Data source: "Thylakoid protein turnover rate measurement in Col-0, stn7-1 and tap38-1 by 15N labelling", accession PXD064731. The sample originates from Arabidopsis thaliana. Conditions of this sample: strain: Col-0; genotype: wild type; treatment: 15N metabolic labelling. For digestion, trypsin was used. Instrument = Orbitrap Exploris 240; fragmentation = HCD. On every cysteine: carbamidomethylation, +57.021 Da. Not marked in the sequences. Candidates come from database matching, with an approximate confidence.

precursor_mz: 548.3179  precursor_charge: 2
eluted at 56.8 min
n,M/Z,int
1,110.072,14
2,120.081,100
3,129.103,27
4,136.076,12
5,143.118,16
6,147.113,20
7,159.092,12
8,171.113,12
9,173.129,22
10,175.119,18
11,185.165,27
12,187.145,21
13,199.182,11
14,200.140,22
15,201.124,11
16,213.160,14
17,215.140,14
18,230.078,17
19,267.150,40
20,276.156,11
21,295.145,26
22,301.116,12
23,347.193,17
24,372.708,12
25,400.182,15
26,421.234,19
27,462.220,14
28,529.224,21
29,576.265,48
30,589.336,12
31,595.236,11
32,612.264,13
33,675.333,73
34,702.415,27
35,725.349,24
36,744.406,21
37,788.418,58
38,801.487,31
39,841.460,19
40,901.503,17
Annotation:
m/z 175.119: y(1)
m/z 589.336: y(5)
m/z 702.415: y(6)
m/z 801.487: y(7)
m/z 295.145: b(2)
m/z 267.150: a(2)
m/z 120.081: immonium F
Proposed sequence: FFVLETIAR, probability 99%
Mods: none
Error: +8.0 ppm
Bond coverage: 4 of 8